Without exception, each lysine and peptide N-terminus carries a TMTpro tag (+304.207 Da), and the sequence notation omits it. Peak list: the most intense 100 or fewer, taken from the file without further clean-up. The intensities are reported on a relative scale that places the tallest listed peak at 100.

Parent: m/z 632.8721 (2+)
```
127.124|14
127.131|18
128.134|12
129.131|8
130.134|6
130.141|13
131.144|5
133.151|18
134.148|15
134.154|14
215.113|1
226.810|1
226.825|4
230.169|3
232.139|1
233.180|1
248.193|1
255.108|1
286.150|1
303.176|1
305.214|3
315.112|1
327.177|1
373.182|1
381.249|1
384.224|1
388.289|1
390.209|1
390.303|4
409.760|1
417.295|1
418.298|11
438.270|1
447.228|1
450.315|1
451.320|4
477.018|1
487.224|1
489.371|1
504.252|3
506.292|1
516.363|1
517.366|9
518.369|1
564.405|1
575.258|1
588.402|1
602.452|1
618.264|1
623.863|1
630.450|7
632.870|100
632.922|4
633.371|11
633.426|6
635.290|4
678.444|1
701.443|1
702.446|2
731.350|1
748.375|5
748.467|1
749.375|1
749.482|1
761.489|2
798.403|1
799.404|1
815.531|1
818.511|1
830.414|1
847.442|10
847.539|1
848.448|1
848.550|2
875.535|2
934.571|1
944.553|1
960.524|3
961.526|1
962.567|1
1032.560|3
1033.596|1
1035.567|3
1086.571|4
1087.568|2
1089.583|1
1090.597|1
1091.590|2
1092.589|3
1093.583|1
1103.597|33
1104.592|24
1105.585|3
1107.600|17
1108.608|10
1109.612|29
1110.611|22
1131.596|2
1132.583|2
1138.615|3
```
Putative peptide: LVIMGGSAGR
P(correct): 99%
Modified residues: only the fixed ones
Monoisotopic mass: 1263.7294 Da
Error: +0.2 ppm
Intensity explained: 60%
Bonds covered: 8 of 9
Neutral mass: 1263.730 Da
Stretches of unproven order: G9-R10
Ions assigned: prec^2+ 632.870, reporter 127.131, reporter 133.151, reporter 134.148, reporter 134.154, reporter 127.124, reporter 130.141, reporter 128.134, prec^2+ isotope 633.371, b1 418.298, y9 847.442, b2 517.366, reporter 129.131, b3 630.450, reporter 130.134, y8 748.375, reporter 131.144, y7 635.290, a1 390.303, whole tag 305.214, y6 504.252, b4 761.489, b6 875.535, prec-H2O^2+ 623.863, b7 962.567, y2-NH3 215.113, y6-NH3 487.224, y9 isotope 848.448, y7-NH3 618.264, b7-H2O 944.553, b8 1033.596, b5 818.511, y3-NH3 286.150, y3 303.176, a7 934.571, a2 489.371, y8 isotope 749.375, y8-NH3 731.350, y4 390.209, a3 602.452, y5 447.228, y9-NH3 830.414, y4-NH3 373.182, b2 isotope 518.369, y2 232.139, a6 847.539

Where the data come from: Protease: trypsin. Instrument: Orbitrap Fusion Lumos.